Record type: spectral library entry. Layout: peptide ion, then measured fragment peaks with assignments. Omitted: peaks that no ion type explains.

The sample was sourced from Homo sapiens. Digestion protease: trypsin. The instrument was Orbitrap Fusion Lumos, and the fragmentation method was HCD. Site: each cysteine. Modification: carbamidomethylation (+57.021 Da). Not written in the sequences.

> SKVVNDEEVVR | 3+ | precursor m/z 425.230
158.092 / 7 [y1-NH3], 171.149 / 12 [int VV-CO], 175.119 / 59 [y1], 198.123 / 5 [b2-H2O], 199.144 / 9 [int VV], 216.134 / 26 [b2]
217.082 / 6 [int DE-CO], 230.077 / 9 [int ND], 245.077 / 8 [int DE], 257.161 / 14 [y2-NH3], 274.187 / 54 [y2], 297.192 / 16 [b3-H2O]
315.202 / 24 [b3], 322.174 / 6 [b6++], 359.119 / 5 [int NDE], 373.255 / 76 [y3], 386.277 / 6 [a4], 414.271 / 20 [b4]
428.214 / 6 [int VVND], 484.288 / 17 [y4-H2O], 502.298 / 100 [y4], 511.287 / 6 [b5-NH3], 528.314 / 5 [b5], 613.330 / 14 [y5-H2O]
626.315 / 7 [b6-NH3], 631.341 / 21 [y5], 643.340 / 23 [b6], 728.359 / 4 [y6-H2O], 746.368 / 12 [y6], 772.383 / 6 [b7]
860.409 / 4 [y7]
How sure: probable

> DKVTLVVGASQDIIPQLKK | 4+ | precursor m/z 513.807
129.102 / 10 [y1-H2O], 147.112 / 9 [y1], 157.097 / 6 [int VG], 183.149 / 44 [int IP-CO], 199.180 / 7 [int II-CO], 211.143 / 17 [int IP]
216.097 / 14 [int SQ], 226.118 / 11 [b2-H2O], 227.175 / 6 [int II], 275.207 / 7 [y2], 325.187 / 6 [b3-H2O], 326.170 / 22 [b3-NH3]
331.124 / 11 [int SQD], 339.202 / 7 [int IPQ], 343.197 / 9 [b3], 444.245 / 9 [b4], 467.297 / 9 [int PQLK], 539.319 / 18 [b5-H2O]
541.831 / 7 [y9++], 557.329 / 71 [b5], 585.347 / 19 [y10++], 598.317 / 19 [b12-H2O++], 613.402 / 100 [y5], 620.866 / 11 [y11++]
628.401 / 7 [a6], 638.387 / 12 [b6-H2O], 649.377 / 76 [y12++], 656.397 / 73 [b6], 698.911 / 47 [y13++], 711.400 / 18 [b14-H2O++]
726.486 / 28 [y6], 839.570 / 17 [y7], 954.597 / 32 [y8], 1082.657 / 6 [y9]
How sure: confident

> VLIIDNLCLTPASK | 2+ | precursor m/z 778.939
147.113 / 9 [y1], 185.165 / 55 [a2], 199.181 / 27 [int LI-CO], 200.140 / 11 [int NL-CO], 213.160 / 100 [b2], 227.176 / 21 [int LI]
228.134 / 16 [int NL], 229.118 / 9 [int ID], 234.145 / 14 [y2], 274.122 / 8 [int LC], 305.182 / 10 [y3], 326.245 / 50 [b3]
384.224 / 8 [y4-H2O], 402.235 / 95 [y4], 456.247 / 9 [int IIDN], 503.284 / 31 [y5], 616.371 / 10 [y6], 651.373 / 8 [b6-NH3]
776.399 / 44 [y7], 889.482 / 20 [y8], 1003.527 / 27 [y9], 1054.594 / 10 [b9], 1118.554 / 86 [y10], 1231.638 / 82 [y11]
1344.722 / 34 [y12]
How sure: confident